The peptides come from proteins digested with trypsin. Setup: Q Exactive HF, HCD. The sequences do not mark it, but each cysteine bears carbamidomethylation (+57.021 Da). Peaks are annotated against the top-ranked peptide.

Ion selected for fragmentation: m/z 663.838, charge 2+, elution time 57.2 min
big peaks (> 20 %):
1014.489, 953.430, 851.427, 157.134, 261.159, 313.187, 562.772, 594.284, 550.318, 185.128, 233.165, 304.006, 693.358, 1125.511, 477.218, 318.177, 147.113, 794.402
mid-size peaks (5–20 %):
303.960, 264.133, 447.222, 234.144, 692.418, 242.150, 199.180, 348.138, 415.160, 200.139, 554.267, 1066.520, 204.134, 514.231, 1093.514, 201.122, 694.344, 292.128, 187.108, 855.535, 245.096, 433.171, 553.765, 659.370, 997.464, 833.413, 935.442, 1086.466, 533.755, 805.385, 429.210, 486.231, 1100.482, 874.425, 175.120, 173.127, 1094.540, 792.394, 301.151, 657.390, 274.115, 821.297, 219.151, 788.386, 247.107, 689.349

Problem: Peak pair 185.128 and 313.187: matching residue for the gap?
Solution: The peaks are 128.059 apart, matching glutamine (Q) with residue mass 128.059.

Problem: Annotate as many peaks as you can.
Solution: y1 = 147.113; a2 = 157.134; int TV-CO = 173.127; b2 = 185.128; y2-NH3 = 187.108; int TV = 201.122; y2 = 204.134; int LQ = 242.150; int QY-CO = 264.133; int QY = 292.128; y3-NH3 = 301.151; b3 = 313.187; y3 = 318.177; y4-H2O = 429.210; y4 = 447.222; y10-H2O++ = 562.772; y5 = 594.284; y6 = 693.358; y7 = 794.402; y8-H2O = 833.413; y8 = 851.427; y9-NH3 = 997.464; y9 = 1014.489; y10-NH3 = 1125.511

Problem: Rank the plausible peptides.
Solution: ALQYGTVFENGK (0.99)